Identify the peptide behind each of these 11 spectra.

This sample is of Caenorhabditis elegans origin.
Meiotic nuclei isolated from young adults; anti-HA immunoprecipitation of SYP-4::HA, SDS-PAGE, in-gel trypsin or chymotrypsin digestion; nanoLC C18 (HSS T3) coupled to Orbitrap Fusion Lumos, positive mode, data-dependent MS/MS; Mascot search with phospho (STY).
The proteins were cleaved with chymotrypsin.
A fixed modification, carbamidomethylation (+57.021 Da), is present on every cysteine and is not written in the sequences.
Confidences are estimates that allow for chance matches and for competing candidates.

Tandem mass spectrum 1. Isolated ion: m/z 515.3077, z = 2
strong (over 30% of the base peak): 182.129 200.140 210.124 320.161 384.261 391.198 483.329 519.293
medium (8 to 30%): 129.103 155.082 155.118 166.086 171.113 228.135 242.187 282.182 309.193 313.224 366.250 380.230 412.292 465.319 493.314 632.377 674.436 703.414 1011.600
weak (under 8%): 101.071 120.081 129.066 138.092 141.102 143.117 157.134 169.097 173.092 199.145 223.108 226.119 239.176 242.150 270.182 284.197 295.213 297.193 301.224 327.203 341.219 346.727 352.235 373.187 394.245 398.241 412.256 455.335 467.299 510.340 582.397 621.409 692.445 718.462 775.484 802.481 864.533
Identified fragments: 166.086 = y1+; 223.108 = y2+; 320.161 = y3+; 391.198 = y4+; 519.293 = y5+; 632.377 = y6+; 703.414 = y7+; 802.481 = y8+; 228.135 = b2+; 327.203 = b3+; 398.241 = b4+; 864.533 = b9+; 373.187 = y4-H2O+; 210.124 = b2-H2O+; 309.193 = b3-H2O+; 380.230 = b4-H2O+; 493.314 = b5-H2O+; 621.409 = b6-H2O+; 692.445 = b7-H2O+; 346.727 = b7-H2O++; 101.071 = a1+; 200.140 = a2+; 141.102 = int. AP-CO; 143.117 = int. VA-CO; 155.082 = int. PG; 169.097 = int. AP; 171.113 = int. VA; 199.145 = int. VV; 226.119 = int. APG; 242.187 = int. IK; 270.182 = int. VVA; 284.197 = int. VAI; 297.193 = int. KAP; 313.224 = int. AIK; 384.261 = int. AIKA; 412.292 = int. VAIK; 120.081 = imm(F)
Suggested sequence: QVVAIKAPGF
P(correct): 0.99

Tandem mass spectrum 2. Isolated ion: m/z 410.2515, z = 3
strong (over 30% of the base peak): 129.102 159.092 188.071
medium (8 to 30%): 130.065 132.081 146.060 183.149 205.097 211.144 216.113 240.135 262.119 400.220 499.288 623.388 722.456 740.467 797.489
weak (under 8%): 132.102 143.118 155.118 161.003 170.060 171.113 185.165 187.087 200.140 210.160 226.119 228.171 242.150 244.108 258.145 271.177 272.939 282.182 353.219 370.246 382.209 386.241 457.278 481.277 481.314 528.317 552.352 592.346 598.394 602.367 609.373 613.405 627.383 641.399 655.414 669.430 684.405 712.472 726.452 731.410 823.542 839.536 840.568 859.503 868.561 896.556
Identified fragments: 205.097 = y1+; 262.119 = y2+; 602.367 = y5+; 731.410 = y6+; 859.503 = y7+; 228.171 = b2+; 370.246 = b4+; 627.383 = b6+; 868.561 = b8+; 187.087 = y1-H2O+; 244.108 = y2-H2O+; 210.160 = b2-H2O+; 211.144 = b2-NH3+; 282.182 = b3-NH3+; 353.219 = b4-NH3+; 481.314 = b5-NH3+; 609.373 = b6-H2O+; 840.568 = a8+; 242.150 = int. VAA; 271.177 = int. AAK; 386.241 = int. KEK; 400.220 = int. AAKE; 457.278 = int. AKEK; 159.092 = imm(W)
Suggested sequence: KVAAKEKIVGW
P(correct): 0.98

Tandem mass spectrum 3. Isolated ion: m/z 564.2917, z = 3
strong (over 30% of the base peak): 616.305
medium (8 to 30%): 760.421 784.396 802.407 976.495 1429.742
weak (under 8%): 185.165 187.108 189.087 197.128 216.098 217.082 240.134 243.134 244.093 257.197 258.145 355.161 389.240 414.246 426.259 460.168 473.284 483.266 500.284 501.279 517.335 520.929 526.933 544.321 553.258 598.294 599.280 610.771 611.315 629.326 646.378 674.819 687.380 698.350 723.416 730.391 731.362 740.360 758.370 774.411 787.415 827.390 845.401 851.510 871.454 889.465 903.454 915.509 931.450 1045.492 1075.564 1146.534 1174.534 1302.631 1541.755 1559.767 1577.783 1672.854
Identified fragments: 389.240 = y3+; 517.335 = y4+; 646.378 = y5+; 760.421 = y6+; 889.465 = y7+; 976.495 = y8+; 1075.564 = y9+; 414.246 = b4+; 501.279 = b5+; 616.305 = b6+; 802.407 = b8+; 931.450 = b9+; 1045.492 = b10+; 1174.534 = b11+; 1302.631 = b12+; 1559.767 = b14+; 243.134 = y2-H2O+; 871.454 = y7-H2O+; 483.266 = b5-H2O+; 598.294 = b6-H2O+; 599.280 = b6-NH3+; 698.350 = b7-NH3+; 784.396 = b8-H2O+; 1541.755 = b14-H2O+; 473.284 = a5+; 774.411 = a8+; 903.454 = a9+; 1146.534 = a11+; 187.108 = int. VS; 189.087 = int. SE-CO; 216.098 = int. EN-CO; 217.082 = int. SE; 240.134 = int. EK-H2O; 244.093 = int. EN; 257.197 = int. KK; 258.145 = int. EK; 460.168 = int. SENE; 500.284 = int. NEKK
Suggested sequence: RIGSSDVSENEKKEL
P(correct): 0.99

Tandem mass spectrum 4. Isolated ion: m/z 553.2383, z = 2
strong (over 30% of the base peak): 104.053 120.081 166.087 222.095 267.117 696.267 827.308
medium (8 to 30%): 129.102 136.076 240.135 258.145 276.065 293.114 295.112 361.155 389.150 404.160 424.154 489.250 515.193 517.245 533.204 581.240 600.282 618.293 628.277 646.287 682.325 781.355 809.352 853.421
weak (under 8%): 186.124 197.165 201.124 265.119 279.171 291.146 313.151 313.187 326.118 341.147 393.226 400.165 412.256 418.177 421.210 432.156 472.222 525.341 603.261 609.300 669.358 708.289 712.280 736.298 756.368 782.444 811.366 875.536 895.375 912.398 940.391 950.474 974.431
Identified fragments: 166.087 = y1+; 279.171 = y2+; 682.325 = y5+; 811.366 = y6+; 974.431 = y7+; 295.112 = b2+; 424.154 = b3+; 712.280 = b5+; 827.308 = b6+; 940.391 = b7+; 267.117 = a2+; 912.398 = a7+; 240.135 = int. EK-H2O; 258.145 = int. EK; 265.119 = int. YE-CO; 276.065 = int. CD; 293.114 = int. YE; 389.150 = int. CDI; 400.165 = int. EKC-H2O; 404.160 = int. KCD; 418.177 = int. EKC; 421.210 = int. YEK; 517.245 = int. KCDI; 533.204 = int. EKCD; 581.240 = int. YEKC; 104.053 = imm(M); 120.081 = imm(F); 136.076 = imm(Y)
Suggested sequence: MYEKCDIF
P(correct): 0.99

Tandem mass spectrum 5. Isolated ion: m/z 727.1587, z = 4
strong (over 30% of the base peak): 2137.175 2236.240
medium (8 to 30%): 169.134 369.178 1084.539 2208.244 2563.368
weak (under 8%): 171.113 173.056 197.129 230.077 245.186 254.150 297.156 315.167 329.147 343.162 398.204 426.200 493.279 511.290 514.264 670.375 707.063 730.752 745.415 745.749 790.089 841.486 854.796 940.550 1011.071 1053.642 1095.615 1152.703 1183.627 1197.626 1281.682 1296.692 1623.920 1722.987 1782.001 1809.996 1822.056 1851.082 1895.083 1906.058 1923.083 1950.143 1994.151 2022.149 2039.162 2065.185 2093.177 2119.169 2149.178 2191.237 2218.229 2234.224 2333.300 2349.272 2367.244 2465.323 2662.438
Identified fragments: 245.186 = y2+; 670.375 = y7+; 514.264 = b5+; 1084.539 = b10+; 1197.626 = b11+; 1296.692 = b12+; 1809.996 = b17+; 1923.083 = b18+; 2022.149 = b19+; 2137.175 = b20+; 2236.240 = b21+; 2333.300 = b22+; 1906.058 = b18-NH3+; 2119.169 = b20-H2O+; 2218.229 = b21-H2O+; 1782.001 = a17+; 1895.083 = a18+; 1994.151 = a19+; 2208.244 = a21+; 169.134 = int. VP-CO; 171.113 = int. GL; 173.056 = int. GD; 197.129 = int. VP; 230.077 = int. ND; 254.150 = int. PVG; 329.147 = int. VGDG; 343.162 = int. GDGL; 369.178 = int. PVGD; 426.200 = int. PVGDG
Suggested sequence: GNDKVIREGDIVKRTGAIVDVPVGDGLL
P(correct): 0.90

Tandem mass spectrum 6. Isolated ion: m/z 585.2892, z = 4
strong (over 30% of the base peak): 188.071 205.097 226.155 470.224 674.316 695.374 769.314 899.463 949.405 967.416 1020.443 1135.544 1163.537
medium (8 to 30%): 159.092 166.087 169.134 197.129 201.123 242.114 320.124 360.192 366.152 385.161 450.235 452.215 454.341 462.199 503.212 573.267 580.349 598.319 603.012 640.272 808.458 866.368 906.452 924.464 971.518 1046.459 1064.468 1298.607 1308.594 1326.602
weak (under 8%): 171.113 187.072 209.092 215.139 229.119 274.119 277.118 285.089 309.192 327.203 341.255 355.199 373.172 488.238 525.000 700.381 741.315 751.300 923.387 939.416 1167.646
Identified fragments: 205.097 = y1+; 320.124 = y2+; 674.316 = y6+; 899.463 = y8+; 450.235 = y8++; 366.152 = b5+; 503.212 = b6+; 640.272 = b7+; 769.314 = b8+; 385.161 = b8++; 866.368 = b9+; 967.416 = b10+; 1064.468 = b11+; 1163.537 = b12+; 1326.602 = b13+; 751.300 = b8-H2O+; 949.405 = b10-H2O+; 1046.459 = b11-H2O+; 573.267 = b12-H2O++; 1308.594 = b13-H2O+; 741.315 = a8+; 939.416 = a10+; 1135.544 = a12+; 1298.607 = a13+; 169.134 = int. PV-CO; 197.129 = int. PV; 201.123 = int. SL; 226.155 = int. PK; 229.119 = int. LD; 242.114 = int. PGS; 355.199 = int. PGSL; 360.192 = int. PVY; 373.172 = int. GSLD; 470.224 = int. PGSLD; 580.349 = int. PKPGSL; 159.092 = imm(W)
Suggested sequence: GGGGHHHEPTPVYIPKPGSLDW
P(correct): 0.99

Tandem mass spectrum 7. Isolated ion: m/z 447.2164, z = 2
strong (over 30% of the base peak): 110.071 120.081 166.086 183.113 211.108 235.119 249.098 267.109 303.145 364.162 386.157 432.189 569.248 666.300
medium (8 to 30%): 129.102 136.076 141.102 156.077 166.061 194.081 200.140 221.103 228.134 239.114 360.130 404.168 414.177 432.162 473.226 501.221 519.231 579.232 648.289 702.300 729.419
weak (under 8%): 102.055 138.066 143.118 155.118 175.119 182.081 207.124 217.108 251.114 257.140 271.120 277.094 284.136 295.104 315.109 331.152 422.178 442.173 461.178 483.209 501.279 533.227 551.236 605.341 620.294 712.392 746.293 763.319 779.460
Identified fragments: 166.086 = y1+; 303.145 = y2+; 432.189 = y3+; 569.248 = y4+; 666.300 = y5+; 228.134 = b2+; 414.177 = y3-H2O+; 551.236 = y4-H2O+; 648.289 = y5-H2O+; 763.319 = y6-NH3+; 211.108 = b2-NH3+; 200.140 = a2+; 207.124 = int. PH-CO; 235.119 = int. PH; 239.114 = int. HE-CO; 249.098 = int. HE-H2O; 267.109 = int. HE; 364.162 = int. PHE; 386.157 = int. HEH-H2O; 404.168 = int. HEH; 501.221 = int. PHEH; 102.055 = imm(E); 110.071 = imm(H); 120.081 = imm(F)
Suggested sequence: LNPHEHF
P(correct): 0.98

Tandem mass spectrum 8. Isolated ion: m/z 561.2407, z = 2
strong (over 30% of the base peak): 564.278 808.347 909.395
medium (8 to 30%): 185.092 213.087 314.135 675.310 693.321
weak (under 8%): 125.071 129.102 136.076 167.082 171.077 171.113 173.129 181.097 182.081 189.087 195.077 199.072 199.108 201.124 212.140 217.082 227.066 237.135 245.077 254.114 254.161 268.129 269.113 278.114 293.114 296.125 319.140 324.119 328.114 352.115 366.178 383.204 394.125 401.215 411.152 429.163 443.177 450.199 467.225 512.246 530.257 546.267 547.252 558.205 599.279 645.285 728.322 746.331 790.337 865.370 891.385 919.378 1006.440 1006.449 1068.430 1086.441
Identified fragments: 182.081 = y1+; 467.225 = y3+; 564.278 = y4+; 693.321 = y5+; 808.347 = y6+; 909.395 = y7+; 1006.449 = y8+; 213.087 = b2+; 314.135 = b3+; 429.163 = b4+; 558.205 = b5+; 293.114 = y2-H2O+; 450.199 = y3-NH3+; 546.267 = y4-H2O+; 547.252 = y4-NH3+; 675.310 = y5-H2O+; 790.337 = y6-H2O+; 891.385 = y7-H2O+; 195.077 = b2-H2O+; 296.125 = b3-H2O+; 411.152 = b4-H2O+; 185.092 = a2+; 171.113 = int. PT-CO; 181.097 = int. PT-H2O; 189.087 = int. TD-CO; 199.072 = int. TD-H2O; 199.108 = int. PT; 217.082 = int. TD; 227.066 = int. DE-H2O; 245.077 = int. DE; 254.161 = int. PR; 383.204 = int. EPR; 443.177 = int. PTDE; 512.246 = int. EPRE; 136.076 = imm(Y)
Suggested sequence: DPTDEPREY
P(correct): 0.99

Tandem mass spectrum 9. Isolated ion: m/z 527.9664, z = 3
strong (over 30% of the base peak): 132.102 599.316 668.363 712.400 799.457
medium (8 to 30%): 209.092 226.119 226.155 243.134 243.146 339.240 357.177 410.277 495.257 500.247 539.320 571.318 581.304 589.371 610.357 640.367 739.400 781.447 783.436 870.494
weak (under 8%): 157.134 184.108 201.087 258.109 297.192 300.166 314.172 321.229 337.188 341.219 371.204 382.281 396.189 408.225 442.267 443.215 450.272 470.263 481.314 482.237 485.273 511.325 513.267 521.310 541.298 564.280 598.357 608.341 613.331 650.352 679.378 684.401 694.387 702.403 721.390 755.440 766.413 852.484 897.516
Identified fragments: 132.102 = y1+; 702.403 = y6+; 799.457 = y7+; 870.494 = y8+; 243.146 = b2+; 300.166 = b3+; 371.204 = b4+; 500.247 = b5+; 599.316 = b6+; 712.400 = b7+; 783.436 = b8+; 243.134 = y2-H2O+; 443.215 = y4-H2O+; 781.447 = y7-H2O+; 852.484 = y8-H2O+; 226.119 = b2-NH3+; 482.237 = b5-H2O+; 581.304 = b6-H2O+; 694.387 = b7-H2O+; 766.413 = b8-NH3+; 571.318 = a6+; 684.401 = a7+; 755.440 = a8+; 201.087 = int. AE; 226.155 = int. PK; 258.109 = int. GAE; 297.192 = int. APK; 314.172 = int. LAE; 339.240 = int. PKL; 357.177 = int. GAEV; 410.277 = int. IAPK; 442.267 = int. KLAE; 539.320 = int. PKLAE; 668.363 = int. PKLAEE
Suggested sequence: NKGAEVIAPKLAEEL
P(correct): 0.99

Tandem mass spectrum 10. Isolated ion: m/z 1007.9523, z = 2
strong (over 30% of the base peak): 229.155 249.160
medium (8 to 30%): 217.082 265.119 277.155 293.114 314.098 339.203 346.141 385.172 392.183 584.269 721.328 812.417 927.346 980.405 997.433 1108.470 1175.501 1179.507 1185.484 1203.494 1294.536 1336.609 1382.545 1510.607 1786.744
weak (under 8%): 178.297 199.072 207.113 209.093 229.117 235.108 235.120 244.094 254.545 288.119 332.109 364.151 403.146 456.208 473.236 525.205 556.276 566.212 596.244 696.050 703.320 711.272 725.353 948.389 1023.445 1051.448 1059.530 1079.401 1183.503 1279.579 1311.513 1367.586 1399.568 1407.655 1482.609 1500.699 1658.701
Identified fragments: 229.155 = y2+; 812.417 = y8+; 1336.609 = y13+; 1407.655 = y14+; 277.155 = b2+; 392.183 = b3+; 1203.494 = b11+; 1658.701 = b16+; 1786.744 = b17+; 339.203 = y3-H2O+; 1059.530 = y10-H2O+; 1185.484 = b11-H2O+; 249.160 = a2+; 1175.501 = a11+; 199.072 = int. DT-H2O; 217.082 = int. DT; 229.117 = int. ID; 235.120 = int. HP; 244.094 = int. DQ; 288.119 = int. TDA; 314.098 = int. DTD-H2O; 332.109 = int. DTD; 385.172 = int. PGTE; 403.146 = int. DTDA; 456.208 = int. PGTEA; 584.269 = int. PGTEAQ
Suggested sequence: YIDTDAGSDQHPGTEAQPL
P(correct): 0.90

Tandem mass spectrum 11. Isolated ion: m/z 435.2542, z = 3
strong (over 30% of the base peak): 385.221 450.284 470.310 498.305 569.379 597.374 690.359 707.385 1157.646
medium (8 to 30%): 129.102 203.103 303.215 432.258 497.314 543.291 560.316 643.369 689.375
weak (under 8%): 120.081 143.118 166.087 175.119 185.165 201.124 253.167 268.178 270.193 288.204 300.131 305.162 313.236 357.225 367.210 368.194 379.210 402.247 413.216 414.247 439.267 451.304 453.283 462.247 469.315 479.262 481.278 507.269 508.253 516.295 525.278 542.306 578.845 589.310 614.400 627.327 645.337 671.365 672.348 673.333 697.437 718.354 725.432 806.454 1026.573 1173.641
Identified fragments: 166.087 = y1+; 450.284 = y3+; 707.385 = y5+; 806.454 = y6+; 270.193 = b2+; 385.221 = b3+; 498.305 = b4+; 597.374 = b5+; 725.432 = b6+; 305.162 = y2-NH3+; 689.375 = y5-H2O+; 690.359 = y5-NH3+; 1173.641 = y9-NH3+; 253.167 = b2-NH3+; 367.210 = b3-H2O+; 368.194 = b3-NH3+; 481.278 = b4-NH3+; 357.225 = a3+; 470.310 = a4+; 569.379 = a5+; 697.437 = a6+; 414.247 = int. EKR; 542.306 = int. QEKR; 120.081 = imm(F)
Suggested sequence: LRDIVQEKRF
P(correct): 0.99